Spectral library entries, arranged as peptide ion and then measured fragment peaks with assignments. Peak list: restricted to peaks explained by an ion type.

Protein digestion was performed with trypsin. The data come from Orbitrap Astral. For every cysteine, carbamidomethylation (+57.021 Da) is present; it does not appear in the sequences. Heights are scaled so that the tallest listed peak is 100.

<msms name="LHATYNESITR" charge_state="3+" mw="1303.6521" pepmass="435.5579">
<mz>110.071 136.076 251.150 276.167 322.187 389.250 423.235 476.282 605.326</mz>
<intensity>59 83 36 80 30 56 31 100 28</intensity>
<annotation>"Imm-H" "Imm-Y" "b_2" "y_2" "b_3" "y_3" "b_4" "y_4" "y_5"</annotation>
</msms>
Conf.: 0.99

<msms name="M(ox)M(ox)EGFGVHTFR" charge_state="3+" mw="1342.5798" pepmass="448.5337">
<mz>110.071 120.080 175.119 231.079 262.118 271.645 280.650 295.077 322.186 358.695 399.520 423.234 427.200 432.229 460.739 516.255 525.261 542.282 560.293 566.783 598.778 599.281 716.383</mz>
<intensity>65 22 28 13 12 25 87 11 25 15 12 84 30 18 100 61 16 9 80 10 9 10 23</intensity>
<annotation>"Imm-H" "Imm-F" "y_1" "b_2-CH4SO" "internal GFG" "y_4-H2O(2+)" "y_4(2+)" "b_2" "y_2" "y_6(2+)" "y_10(3+)" "y_3" "precursor-CH4SO(3+)" "y_7(2+)" "y_8(2+)" "y_9-H2O(2+)" "y_9(2+)" "y_4-H2O" "y_4" "y_10-CH4SO(2+)" "y_10(2+)" "y_10(2+) 13C" "y_6"</annotation>
</msms>
Conf.: 0.99